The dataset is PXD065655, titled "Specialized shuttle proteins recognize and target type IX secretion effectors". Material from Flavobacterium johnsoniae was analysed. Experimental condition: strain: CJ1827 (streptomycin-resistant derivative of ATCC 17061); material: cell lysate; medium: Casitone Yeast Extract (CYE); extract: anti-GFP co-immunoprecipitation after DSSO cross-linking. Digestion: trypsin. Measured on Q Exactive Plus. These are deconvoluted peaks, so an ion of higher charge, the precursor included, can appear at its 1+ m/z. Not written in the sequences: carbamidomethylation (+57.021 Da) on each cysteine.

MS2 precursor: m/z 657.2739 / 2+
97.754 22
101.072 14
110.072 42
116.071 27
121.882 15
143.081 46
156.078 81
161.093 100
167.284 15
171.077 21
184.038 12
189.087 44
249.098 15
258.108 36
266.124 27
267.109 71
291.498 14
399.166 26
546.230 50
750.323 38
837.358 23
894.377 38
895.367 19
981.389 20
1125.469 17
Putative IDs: {"TSSGSGSGFFDQH": 0.99}
Modifications: none; Explained intensity: 75%; Cleavages seen: 7 of 12; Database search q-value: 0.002; Measured neutral mass: 1312.533 Da; Termini: one end was not made by the enzyme; Residues whose order the peaks leave open: T1-S2, S3-S5, G8-F9, D11-Q12
Assigned peaks: y1 at 156.078, y3 at 399.166, y4 at 546.230, y6 at 750.323, y7 at 837.358, y8 at 894.377, y11 at 1125.469, b2 at 189.087, y2-H2O at 266.124, y2-NH3 at 267.109, b2-H2O at 171.077, b3-H2O at 258.108, a2 at 161.093, Imm-Q at 101.072, Imm-H at 110.072